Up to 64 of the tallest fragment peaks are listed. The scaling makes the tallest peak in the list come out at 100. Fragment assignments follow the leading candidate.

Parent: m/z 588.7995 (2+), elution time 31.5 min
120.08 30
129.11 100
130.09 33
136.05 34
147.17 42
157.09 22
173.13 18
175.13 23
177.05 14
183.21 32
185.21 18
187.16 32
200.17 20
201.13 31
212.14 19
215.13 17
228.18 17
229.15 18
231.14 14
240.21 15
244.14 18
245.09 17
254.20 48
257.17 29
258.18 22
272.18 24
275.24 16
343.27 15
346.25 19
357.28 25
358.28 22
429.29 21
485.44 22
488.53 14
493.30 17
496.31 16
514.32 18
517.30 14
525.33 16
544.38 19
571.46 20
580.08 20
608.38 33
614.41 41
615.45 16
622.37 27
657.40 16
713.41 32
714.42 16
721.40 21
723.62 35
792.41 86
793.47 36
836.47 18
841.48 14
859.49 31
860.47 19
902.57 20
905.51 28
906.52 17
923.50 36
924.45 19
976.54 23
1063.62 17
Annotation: 147.17 = y1 +K; 622.37 = y5; 792.41 = y7 +GI; 905.51 = y8 +I; 976.54 = y9 +A; 1063.62 = y10 +S; 201.13 = b2 +LS; 272.18 = b3 +A; 129.11 = y1-H2O; 200.17 = y2-H2O; 183.21 = b2-H2O; 254.20 = b3-H2O; 173.13 = a2; 244.14 = a3; 357.28 = a4; 580.08 = parent-H2O^2+; 793.47 = y7 isotope; 906.52 = y8 isotope
Putative peptide: LSAIGIDEC(+57.02)AK
P(correct): 90%
Lower-ranked matches: LSAIGIEDC(+57.02)AK, probability 5%
Mods: carbamidomethylation on C9 | Elemental formula: C49H85N13O18S | Calculated mass: 1175.5856 Da | Error: -1.0 ppm | Cleavages seen: 6 of 10 | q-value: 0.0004 | Protein's organism: Exaiptasia diaphana | Measured neutral mass: 1175.584 Da

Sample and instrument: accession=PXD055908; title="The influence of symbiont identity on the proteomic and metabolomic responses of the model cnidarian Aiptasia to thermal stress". The sample was prepared from Exaiptasia diaphana. The sample: material: host tissue fraction (symbionts removed). Digestion enzyme: trypsin. How were the spectra acquired? On Orbitrap Fusion Lumos, using HCD. Expect fragment mass errors of up to 0.5 m/z.